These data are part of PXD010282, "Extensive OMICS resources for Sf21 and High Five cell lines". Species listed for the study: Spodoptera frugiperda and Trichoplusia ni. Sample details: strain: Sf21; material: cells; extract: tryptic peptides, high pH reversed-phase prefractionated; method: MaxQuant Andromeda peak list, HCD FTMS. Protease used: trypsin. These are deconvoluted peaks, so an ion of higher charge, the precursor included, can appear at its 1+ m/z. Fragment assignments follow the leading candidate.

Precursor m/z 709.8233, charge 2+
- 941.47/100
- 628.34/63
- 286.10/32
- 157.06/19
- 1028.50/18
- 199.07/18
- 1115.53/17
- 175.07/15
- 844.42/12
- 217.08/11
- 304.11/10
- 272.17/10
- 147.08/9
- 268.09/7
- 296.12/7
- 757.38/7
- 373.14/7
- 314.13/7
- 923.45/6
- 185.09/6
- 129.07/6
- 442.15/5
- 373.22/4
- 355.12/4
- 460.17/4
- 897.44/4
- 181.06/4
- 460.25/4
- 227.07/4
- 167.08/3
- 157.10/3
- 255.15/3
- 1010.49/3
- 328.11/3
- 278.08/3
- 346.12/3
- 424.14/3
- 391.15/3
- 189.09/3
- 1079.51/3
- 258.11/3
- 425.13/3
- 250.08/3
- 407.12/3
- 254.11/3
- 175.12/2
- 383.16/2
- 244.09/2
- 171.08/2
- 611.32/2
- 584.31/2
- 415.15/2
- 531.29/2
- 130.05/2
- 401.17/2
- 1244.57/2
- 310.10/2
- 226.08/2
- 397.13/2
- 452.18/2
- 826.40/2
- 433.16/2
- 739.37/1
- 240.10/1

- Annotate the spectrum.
  - y1 +R, 175.12
- y2 +P, 272.17
- y3 +T, 373.22
- y4 +S, 460.25
- y5 +A, 531.29
- y6 +P, 628.34
- y7 +E, 757.38
- y8 +S, 844.42
- y9 +P, 941.47
- y10 +S, 1028.50
- y11 +S, 1115.53
- y12 +E, 1244.57
- b2 +SS, 175.07
- b3 +E, 304.11
- b4 +S, 391.15
- y2-NH3, 255.15
- y6-NH3, 611.32
- y7-H2O, 739.37
- y8-H2O, 826.40
- y9-H2O, 923.45
- y10-H2O, 1010.49
- b2-H2O, 157.06
- b3-H2O, 286.10
- b4-H2O, 373.14
- b5-H2O, 460.17
- a2, 147.08
- SP-CO internal, 157.10
- SP-H2O internal, 167.08
- ST-H2O internal, 171.08
- SP internal, 185.09
- ST internal, 189.09
- SE-H2O internal, 199.07
- SE internal, 217.08
- PSE-H2O internal, 296.12
- PSE internal, 314.13
- ESSP internal, 401.17

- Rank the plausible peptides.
  SSESSPSEPASTPR, 99%

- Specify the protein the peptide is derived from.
  BSD domain-containing protein 1-A isoform X1 (LOC118277204, A0A9R0DFT4, Spodoptera frugiperda), residues 5 to 18.

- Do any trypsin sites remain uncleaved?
  No missed cleavages.

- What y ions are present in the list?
  y1, y2, y3, y4, y5, y6, y7, y8, y9, y10, y11 and y12.

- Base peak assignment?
  The identity of the m/z 941.47 peak is y9: the last 9 residues (PSEPASTPR), charge 1+.